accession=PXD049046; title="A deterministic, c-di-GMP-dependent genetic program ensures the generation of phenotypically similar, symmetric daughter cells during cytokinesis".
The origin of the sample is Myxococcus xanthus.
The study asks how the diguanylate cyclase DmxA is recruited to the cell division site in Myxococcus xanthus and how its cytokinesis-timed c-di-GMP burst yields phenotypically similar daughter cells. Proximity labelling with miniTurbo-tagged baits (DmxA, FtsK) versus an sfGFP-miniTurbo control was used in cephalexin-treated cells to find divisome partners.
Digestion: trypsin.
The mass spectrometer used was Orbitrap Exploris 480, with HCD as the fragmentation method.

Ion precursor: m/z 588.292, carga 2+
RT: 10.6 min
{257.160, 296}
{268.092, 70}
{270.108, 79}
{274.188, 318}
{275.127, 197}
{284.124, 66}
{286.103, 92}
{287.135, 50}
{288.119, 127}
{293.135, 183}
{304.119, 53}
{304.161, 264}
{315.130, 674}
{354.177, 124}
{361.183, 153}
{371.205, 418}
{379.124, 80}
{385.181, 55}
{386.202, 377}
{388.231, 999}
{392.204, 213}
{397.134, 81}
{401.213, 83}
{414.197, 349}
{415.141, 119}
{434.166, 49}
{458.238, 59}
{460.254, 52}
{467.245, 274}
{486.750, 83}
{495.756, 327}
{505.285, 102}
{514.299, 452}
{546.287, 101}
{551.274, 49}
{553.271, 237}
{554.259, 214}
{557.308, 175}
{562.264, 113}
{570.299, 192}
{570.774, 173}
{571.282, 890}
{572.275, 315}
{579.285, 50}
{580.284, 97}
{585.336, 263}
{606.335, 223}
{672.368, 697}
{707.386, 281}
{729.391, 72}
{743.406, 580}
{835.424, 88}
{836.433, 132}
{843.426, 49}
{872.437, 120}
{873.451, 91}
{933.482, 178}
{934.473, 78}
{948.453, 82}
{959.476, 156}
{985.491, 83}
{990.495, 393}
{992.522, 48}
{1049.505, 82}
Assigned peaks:
| m/z | ion |
|---|---|
| 275.127 | y2-H2O |
| 293.135 | y2 |
| 392.204 | y3 |
| 458.238 | y8-H2O(2+) |
| 467.245 | y8(2+) |
| 486.750 | y9-H2O(2+) |
| 495.756 | y9(2+) |
| 505.285 | y4 |
| 551.274 | y10-NH3(2+) |
| 579.285 | parent-H2O(2+) |
| 606.335 | y5 |
| 707.386 | y6 |
| 836.433 | y7 |
| 933.482 | y8 |
| 990.495 | y9 |
Call: GQGPETTIVHH (confidence 0.99)
Theoretical neutral mass: 1174.5731 Da | Share of listed intensity explained: 21% | Observed mass: 1174.569 Da | Cleavage: one end was not made by the enzyme | Residues the ladder does not order: G1-Q2